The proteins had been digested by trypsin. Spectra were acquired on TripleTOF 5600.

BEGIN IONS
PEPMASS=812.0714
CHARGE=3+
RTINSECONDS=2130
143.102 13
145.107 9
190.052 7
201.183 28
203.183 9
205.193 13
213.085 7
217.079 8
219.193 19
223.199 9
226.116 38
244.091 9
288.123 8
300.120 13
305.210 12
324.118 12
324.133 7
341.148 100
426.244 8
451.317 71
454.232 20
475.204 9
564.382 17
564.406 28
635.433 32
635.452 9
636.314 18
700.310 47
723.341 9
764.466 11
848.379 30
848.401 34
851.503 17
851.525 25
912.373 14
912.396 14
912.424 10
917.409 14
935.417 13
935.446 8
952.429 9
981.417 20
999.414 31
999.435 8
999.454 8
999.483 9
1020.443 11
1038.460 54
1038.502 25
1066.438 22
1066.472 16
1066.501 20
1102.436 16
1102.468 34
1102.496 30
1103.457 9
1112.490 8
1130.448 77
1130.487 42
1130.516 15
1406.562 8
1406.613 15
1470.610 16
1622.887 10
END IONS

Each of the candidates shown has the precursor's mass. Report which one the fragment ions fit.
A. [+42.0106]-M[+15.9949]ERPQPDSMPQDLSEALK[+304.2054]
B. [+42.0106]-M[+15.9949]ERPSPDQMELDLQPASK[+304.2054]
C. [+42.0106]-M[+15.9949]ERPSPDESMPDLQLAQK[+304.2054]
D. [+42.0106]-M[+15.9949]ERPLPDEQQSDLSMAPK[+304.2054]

Choice A ([+42.0106]-M[+15.9949]ERPQPDSMPQDLSEALK[+304.2054]). Matches (b and y ions) = 11 for A, 5 for B, 3 for C and 3 for D.

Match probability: 99%
Explained peaks:
ion	m/z
y1	451.317
y2	564.406
y3	635.433
y5	851.503
b1	190.052
b3	475.204
b5	700.310
b7	912.396
b8	999.414
b9	1130.448
b12	1470.610
b8-CH4SO	935.417
b8-H2O	981.417
a9	1102.468
PDS internal	300.120
PQDL internal	454.232
cleaved tag	305.210